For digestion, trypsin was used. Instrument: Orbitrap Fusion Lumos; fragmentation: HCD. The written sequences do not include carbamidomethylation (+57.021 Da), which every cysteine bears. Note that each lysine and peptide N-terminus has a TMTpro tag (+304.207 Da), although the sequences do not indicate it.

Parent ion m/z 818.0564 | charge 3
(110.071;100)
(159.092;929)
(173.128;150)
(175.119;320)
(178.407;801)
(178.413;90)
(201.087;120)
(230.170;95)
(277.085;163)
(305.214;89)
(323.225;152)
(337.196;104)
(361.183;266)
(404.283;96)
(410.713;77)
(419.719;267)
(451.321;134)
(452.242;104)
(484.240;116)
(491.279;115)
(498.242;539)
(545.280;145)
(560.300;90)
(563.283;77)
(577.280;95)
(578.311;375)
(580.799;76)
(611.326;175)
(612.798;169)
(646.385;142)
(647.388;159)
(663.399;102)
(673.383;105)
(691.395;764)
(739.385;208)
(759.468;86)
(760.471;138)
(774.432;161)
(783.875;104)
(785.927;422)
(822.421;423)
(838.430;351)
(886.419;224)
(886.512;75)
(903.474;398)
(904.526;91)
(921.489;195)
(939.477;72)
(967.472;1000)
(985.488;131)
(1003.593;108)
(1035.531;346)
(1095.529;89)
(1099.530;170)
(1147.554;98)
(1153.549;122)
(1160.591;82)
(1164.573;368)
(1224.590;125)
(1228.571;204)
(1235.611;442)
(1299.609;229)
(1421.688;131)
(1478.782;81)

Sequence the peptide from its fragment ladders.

The 3+ precursor ion, m/z 818.0564, has neutral mass 2451.147 Da.

y ladder, read from the C-terminal end, beginning with water plus a proton (19.018):
y1 175.119: +156.101 = R
y ion 361.183: +186.064 = a gap that fits W, or A + D, or E + G (order open)
y ion 498.242: +137.059 = H
y ion 611.326: +113.084 = L/I
y ion 739.385: +128.059 = Q
y ion 886.419: +147.034 = M(+15.99)
y ion 985.488: +99.069 = V
y ion 1099.530: +114.042 = N
y ion 1228.571: +129.041 = E
y ion 1299.609: +71.038 = A
Intact peptide (MH+) less the final y ion: 1152.55 = unidentified residues

b series from the N-terminal end, starting value H+ (1.007):
b ion 491.279: +490.272 = a gap that fits W, or A + D, or E + G, after taking off the terminal +304.21 (order open)
b ion 578.311: +87.032 = S
b ion 691.395: +113.084 = L/I
b ion 838.430: +147.035 = M(+15.99)
b ion 967.472: +129.042 = E
b ion 1153.549: +186.077 = W
b ion 1224.590: +71.041 = A

Together the steps give [490.272]SLM(+15.99)EWAENVM(+15.99)QLH[186.064]R, with each open stretch written as its mass. Each L may be isoleucine.

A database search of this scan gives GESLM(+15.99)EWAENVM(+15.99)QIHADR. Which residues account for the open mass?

(+304.21)-GE weighs 490.271, for the gap of 490.272.
AD weighs 186.064, for the gap of 186.064.
Total: 2451.148 Da calculated, 2451.147 Da from the precursor.

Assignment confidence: almost certain
Fragment matches:
110.071 imm. H
159.092 imm. W
175.119 y1
201.087 int(AE)
277.085 int(M(+15.99)E)
305.214 tag ion
361.183 y3
484.240 y8-H2O++
491.279 b2
498.242 y4
560.300 b3-H2O
578.311 b3
611.326 y5
663.399 a4
673.383 b4-H2O
691.395 b4
739.385 y6
774.432 b5-CH4SO
822.421 y7-CH4SO
838.430 b5
886.419 y7
903.474 b6-CH4SO
921.489 y8-CH4SO
939.477 a6
967.472 b6
985.488 y8
1035.531 y9-CH4SO
1099.530 y9
1153.549 b7
1160.591 b8-CH4SO
1164.573 y10-CH4SO
1224.590 b8
1228.571 y10
1235.611 y11-CH4SO
1299.609 y11
1421.688 y12-CH4SO